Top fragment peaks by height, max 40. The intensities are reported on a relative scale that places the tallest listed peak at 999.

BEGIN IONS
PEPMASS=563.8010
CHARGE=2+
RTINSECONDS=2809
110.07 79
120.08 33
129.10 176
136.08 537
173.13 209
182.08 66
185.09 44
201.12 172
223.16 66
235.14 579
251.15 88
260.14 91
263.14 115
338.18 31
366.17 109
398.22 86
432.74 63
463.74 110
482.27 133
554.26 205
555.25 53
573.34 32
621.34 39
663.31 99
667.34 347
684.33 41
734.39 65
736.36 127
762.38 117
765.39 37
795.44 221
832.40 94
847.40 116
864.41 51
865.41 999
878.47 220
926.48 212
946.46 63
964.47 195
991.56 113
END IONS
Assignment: SLMKISERY
Reliability: very strong
Competing matches: none in contention
Modified residues: none; Molecular formula: C49H83N13O15S; Intensity explained: 36%; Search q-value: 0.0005; Neutral mass: 1125.587 Da
Interpreted peaks: 136.08: immonium Y | 173.13: a2 | 182.08: y1 | 201.12: b2 | 338.18: y2 | 398.22: y6^2 | 463.74: y7^2 | 554.26: y4 | 573.34: b5 | 667.34: y5 | 795.44: y6 | 926.48: y7

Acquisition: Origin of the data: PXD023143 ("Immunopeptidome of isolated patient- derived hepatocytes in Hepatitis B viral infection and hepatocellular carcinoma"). The origin of the sample is Homo sapiens. Experimental condition: extract: HLA-I bound peptides (immunoprecipitation). No protease step here; the peptides were measured undigested. Data were collected with HCD fragmentation on Orbitrap Fusion Lumos.